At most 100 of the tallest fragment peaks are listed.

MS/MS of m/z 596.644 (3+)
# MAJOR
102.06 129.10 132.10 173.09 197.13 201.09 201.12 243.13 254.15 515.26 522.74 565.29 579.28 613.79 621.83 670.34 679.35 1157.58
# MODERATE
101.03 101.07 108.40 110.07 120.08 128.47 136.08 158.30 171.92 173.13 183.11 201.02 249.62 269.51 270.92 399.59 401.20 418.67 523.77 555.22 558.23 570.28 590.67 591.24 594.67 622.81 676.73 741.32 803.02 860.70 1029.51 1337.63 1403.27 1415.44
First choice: ISAEKAYHEQLSVAEI 0.90
PTMs: none
Theoretical neutral mass: 1786.9101 Da
Bond coverage: 6 of 15
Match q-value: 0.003
Neutral mass: 1786.910 Da
Fragment assignments: 101.07 = Imm-Q | 102.06 = Imm-E | 110.07 = Imm-H | 132.10 = y1 | 136.08 = Imm-Y | 173.09 = internal-AE-CO | 173.13 = a2 | 183.11 = b2-H2O | 201.09 = internal-AE | 201.12 = b2 | 243.13 = y2-H2O | 254.15 = b3-H2O | 401.20 = b4 | 515.26 = b9(2+) | 558.23 = internal-YHEQ | 570.28 = b10-H2O(2+) | 579.28 = b10(2+) | 670.34 = b12-H2O(2+) | 679.35 = b12(2+) | 1029.51 = b9 | 1157.58 = b10

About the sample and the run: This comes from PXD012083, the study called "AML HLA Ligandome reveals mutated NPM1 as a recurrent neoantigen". Source organism: Homo sapiens. Conditions of this sample: material: peripheral blood mononuclear cells; clinical group: acute myeloid leukemia; extract: HLA-bound peptides (immunoprecipitation). Protease digestion: not performed. Fragmentation was carried out by HCD.